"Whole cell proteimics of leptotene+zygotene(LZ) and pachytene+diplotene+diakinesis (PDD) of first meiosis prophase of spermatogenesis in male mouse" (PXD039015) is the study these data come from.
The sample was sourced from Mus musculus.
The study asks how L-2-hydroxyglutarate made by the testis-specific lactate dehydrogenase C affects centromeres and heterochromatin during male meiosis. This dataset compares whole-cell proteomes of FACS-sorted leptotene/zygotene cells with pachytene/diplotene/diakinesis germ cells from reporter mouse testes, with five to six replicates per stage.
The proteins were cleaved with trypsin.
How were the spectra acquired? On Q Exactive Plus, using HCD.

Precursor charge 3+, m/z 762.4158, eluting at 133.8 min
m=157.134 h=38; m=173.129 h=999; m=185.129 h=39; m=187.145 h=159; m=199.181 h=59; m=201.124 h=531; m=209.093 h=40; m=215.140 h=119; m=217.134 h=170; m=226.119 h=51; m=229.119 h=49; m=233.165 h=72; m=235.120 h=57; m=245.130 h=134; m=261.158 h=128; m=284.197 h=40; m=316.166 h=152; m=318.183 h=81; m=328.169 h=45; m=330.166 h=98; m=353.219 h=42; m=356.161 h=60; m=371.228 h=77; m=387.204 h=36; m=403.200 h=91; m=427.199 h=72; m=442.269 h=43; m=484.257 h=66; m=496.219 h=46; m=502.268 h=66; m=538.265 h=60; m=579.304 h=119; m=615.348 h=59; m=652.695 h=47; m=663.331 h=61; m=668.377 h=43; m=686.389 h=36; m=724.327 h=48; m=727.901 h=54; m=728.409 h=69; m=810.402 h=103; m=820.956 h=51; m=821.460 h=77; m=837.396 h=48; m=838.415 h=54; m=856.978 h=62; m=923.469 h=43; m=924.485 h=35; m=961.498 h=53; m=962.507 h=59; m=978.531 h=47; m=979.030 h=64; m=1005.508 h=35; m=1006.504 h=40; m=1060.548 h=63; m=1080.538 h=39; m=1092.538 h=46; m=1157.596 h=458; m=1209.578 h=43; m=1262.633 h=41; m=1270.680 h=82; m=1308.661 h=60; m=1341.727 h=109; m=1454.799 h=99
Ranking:
* TVEPFASVIALPHLFSSEVNK (0.99)
Modifications: none | Calculated mass: 2284.2103 Da | Error: +6.7 ppm | Explained intensity: 70% | Bond coverage: 12 of 20 | Source protein: Large ribosomal subunit protein uL1m (Mrpl1, Q99N96) | Residues: 141-161 | Organism: Mus musculus | Stretches of unproven order: T1-V2, P4-A6, S7-V8, S16-V19, N20-K21
Fragment assignments:
m=157.134 h=38 (int(IA-CO)); m=173.129 h=999 (a_2); m=185.129 h=39 (int(IA)); m=187.145 h=159 (?); m=199.181 h=59 (?); m=201.124 h=531 (b_2); m=209.093 h=40 (?); m=215.140 h=119 (?); m=217.134 h=170 (int(PF-CO)); m=226.119 h=51 (?); m=229.119 h=49 (int(VE)); m=233.165 h=72 (?); m=235.120 h=57 (int(PH)); m=245.130 h=134 (int(PF)); m=261.158 h=128 (y_2); m=284.197 h=40 (int(VIA)); m=316.166 h=152 (int(PFA)); m=318.183 h=81 (?); m=328.169 h=45 (?); m=330.166 h=98 (b_3); m=353.219 h=42 (?); m=356.161 h=60 (?); m=371.228 h=77 (int(ASVI)); m=387.204 h=36 (?); m=403.200 h=91 (int(PFAS)); m=427.199 h=72 (?); m=442.269 h=43 (?); m=484.257 h=66 (?); m=496.219 h=46 (?); m=502.268 h=66 (int(PFASV)); m=538.265 h=60 (?); m=579.304 h=119 (y_10²⁺); m=615.348 h=59 (int(PFASVI)); m=652.695 h=47 (y_18³⁺); m=663.331 h=61 (y_6); m=668.377 h=43 (?); m=686.389 h=36 (?); m=724.327 h=48 (?); m=727.901 h=54 (y_13²⁺); m=728.409 h=69 (y_13²⁺ 13C); m=810.402 h=103 (y_7); m=820.956 h=51 (y_15²⁺); m=821.460 h=77 (y_15²⁺ 13C); m=837.396 h=48 (?); m=838.415 h=54 (?); m=856.978 h=62 (?); m=923.469 h=43 (y_8); m=924.485 h=35 (?); m=961.498 h=53 (?); m=962.507 h=59 (?); m=978.531 h=47 (y_18²⁺); m=979.030 h=64 (y_18²⁺ 13C); m=1005.508 h=35 (?); m=1006.504 h=40 (?); m=1060.548 h=63 (y_9); m=1080.538 h=39 (?); m=1092.538 h=46 (?); m=1157.596 h=458 (y_10); m=1209.578 h=43 (?); m=1262.633 h=41 (?); m=1270.680 h=82 (y_11); m=1308.661 h=60 (?); m=1341.727 h=109 (y_12); m=1454.799 h=99 (y_13)